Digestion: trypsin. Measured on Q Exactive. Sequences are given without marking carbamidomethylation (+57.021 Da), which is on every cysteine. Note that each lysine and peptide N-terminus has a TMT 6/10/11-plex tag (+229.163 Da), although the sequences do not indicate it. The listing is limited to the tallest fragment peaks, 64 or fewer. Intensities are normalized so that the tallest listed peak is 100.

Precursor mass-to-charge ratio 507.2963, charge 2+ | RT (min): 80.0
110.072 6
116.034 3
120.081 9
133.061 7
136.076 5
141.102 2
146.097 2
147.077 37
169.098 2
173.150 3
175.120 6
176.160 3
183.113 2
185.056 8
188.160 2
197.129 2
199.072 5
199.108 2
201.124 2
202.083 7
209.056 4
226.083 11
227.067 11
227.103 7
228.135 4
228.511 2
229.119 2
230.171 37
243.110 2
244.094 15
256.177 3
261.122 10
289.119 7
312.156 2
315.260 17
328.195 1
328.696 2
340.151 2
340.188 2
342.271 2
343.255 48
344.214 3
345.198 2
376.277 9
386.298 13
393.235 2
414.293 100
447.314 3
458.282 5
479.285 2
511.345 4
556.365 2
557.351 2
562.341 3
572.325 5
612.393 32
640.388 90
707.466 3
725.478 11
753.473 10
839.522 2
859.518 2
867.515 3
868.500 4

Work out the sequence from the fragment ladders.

Neutral precursor mass: 1012.578 Da, from m/z 507.2963 at charge 2+.

b ladder, read from the N-terminal end, beginning with a proton (1.007):
b1 343.255: +342.248 = L/I with the terminal +229.16
b2 414.293: +71.038 = A
b3 511.345: +97.052 = P
b4 640.388: +129.043 = E
b5 753.473: +113.085 = L/I
b6 867.515: +114.042 = N
From the final b ion to the whole peptide (MH+ minus water): 128.06 = Q

The matched peptide reads LAPELNQ and has a calculated mass of 1012.576 Da. Note that the steps do not separate L from I.

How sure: 0.98
Peak identities:
  141.102 int(AP-CO)
  147.077 y1
  169.098 int(AP)
  199.108 int(PE-CO)
  227.103 int(PE)
  228.135 int(LN)
  230.171 tag ion
  243.110 y2-H2O
  244.094 y2-NH3
  261.122 y2
  315.260 a1
  340.188 int(PEL)
  343.255 b1
  386.298 a2
  414.293 b2
  511.345 b3
  612.393 a4
  640.388 b4
  725.478 a5
  753.473 b5
  839.522 a6
  867.515 b6